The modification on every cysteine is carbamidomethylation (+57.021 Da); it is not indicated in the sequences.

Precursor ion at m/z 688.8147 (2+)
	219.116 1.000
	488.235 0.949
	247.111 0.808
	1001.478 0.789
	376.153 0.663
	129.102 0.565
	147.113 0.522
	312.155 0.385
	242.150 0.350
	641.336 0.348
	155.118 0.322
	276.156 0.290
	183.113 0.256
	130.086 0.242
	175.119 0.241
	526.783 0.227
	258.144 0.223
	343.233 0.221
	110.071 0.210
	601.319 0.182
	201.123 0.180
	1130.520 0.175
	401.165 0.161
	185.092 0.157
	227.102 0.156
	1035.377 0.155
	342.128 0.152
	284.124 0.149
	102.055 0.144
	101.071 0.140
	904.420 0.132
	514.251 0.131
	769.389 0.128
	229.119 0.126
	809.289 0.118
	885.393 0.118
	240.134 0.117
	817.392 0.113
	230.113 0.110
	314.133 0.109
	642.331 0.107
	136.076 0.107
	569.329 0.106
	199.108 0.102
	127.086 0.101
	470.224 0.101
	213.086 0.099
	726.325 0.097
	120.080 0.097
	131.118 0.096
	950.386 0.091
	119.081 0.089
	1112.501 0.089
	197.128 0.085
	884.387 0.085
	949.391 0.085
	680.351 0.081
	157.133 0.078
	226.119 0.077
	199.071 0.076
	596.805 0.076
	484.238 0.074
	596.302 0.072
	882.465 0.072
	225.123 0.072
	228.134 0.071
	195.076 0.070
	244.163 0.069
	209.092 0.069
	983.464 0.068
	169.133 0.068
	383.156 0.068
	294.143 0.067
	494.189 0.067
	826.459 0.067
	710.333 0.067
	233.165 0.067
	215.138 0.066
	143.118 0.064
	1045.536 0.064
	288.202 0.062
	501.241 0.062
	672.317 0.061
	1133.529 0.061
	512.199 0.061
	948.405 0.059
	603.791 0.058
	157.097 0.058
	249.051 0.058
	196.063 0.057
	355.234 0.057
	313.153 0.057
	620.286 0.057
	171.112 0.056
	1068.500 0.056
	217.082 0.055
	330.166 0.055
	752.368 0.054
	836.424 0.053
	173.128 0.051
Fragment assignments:
mz,ion
147.113,y1
276.156,y2
488.235,y4
601.319,y5
817.392,y7
904.420,y8
1001.478,y9
501.241,y9^2+
1130.520,y10
247.111,b2
376.153,b3
129.102,y1-H2O
130.086,y1-NH3
258.144,y2-H2O
470.224,y4-H2O
983.464,y9-H2O
1112.501,y10-H2O
183.113,b2-CH4SO
312.155,b3-CH4SO
219.116,a2
157.097,int(PS-CO)
185.092,int(PS)
199.071,int(SE-H2O)
199.108,int(EP-CO)
201.123,int(VE-CO)
209.092,int(EP-H2O)
213.086,int(PD)
217.082,int(SE)
227.102,int(EP)
229.119,int(VE)
314.133,int(EPS)
330.166,int(SEL)
342.128,int(PDE)
401.165,int(EPSS)
514.251,int(PSSEL)
102.055,imm E
Call: M[Oxidation]VEPSSELPDEK [99%]
Modified residues: oxidation on M1
Theoretical neutral mass: 1375.6177 Da
Mass error: -2.1 ppm
Explained intensity: 59%
Cleavages seen: 8 of 11
Protein: Actinodin3 (and3, Q7SZZ6)
Precursor neutral mass: 1375.615 Da
Order taken from the database: M1-V2, S6-E7, P9-D10

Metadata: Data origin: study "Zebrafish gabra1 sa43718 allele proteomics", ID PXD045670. Origin (species): Danio rerio. TCA precipitation, PreOmics iST tryptic digestion, C18 nanoLC (180 min gradient), Q Exactive Plus DDA top10 positive mode, label-free spectral counts. Conditions of this sample: material: whole brain homogenate. Cleaved with trypsin.